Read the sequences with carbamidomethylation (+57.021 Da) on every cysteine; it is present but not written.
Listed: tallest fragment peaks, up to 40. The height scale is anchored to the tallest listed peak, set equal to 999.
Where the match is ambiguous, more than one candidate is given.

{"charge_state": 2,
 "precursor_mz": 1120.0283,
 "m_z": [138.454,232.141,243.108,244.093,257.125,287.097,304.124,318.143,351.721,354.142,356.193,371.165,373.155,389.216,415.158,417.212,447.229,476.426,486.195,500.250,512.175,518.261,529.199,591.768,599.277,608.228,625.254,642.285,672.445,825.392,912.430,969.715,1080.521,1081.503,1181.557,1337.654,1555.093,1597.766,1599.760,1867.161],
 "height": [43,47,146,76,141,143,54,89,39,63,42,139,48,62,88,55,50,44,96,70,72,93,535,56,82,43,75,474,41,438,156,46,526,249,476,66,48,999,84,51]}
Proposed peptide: [+43.0058]-DQQNLPYGVTPASPSGHSQGR
How sure: 0.75
Runners-up: another sequence or form (prob. 0.25)
Neutral mass: 2238.042 Da
What each peak is: y2 = 232.14, int QN = 243.11, int QQ = 257.13, b2 = 287.10, int PYG = 318.14, int QNL = 356.19, int QQN = 371.17, b3 = 415.16, int PYGV = 417.21, y4 = 447.23, b4-17 = 512.18, int PYGVT = 518.26, b4 = 529.20, b5-17 = 625.25, b5 = 642.29, y8 = 825.39, y9 = 912.43, y11 = 1080.52, y12 = 1181.56, y14 = 1337.65, y16 = 1597.77

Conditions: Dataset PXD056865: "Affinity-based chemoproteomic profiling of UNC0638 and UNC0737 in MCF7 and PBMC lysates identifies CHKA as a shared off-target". This sample is of Homo sapiens origin. Proteins were digested with trypsin. The data come from Q Exactive. Where isotope peaks gave a fragment's charge, it was converted to its singly charged m/z.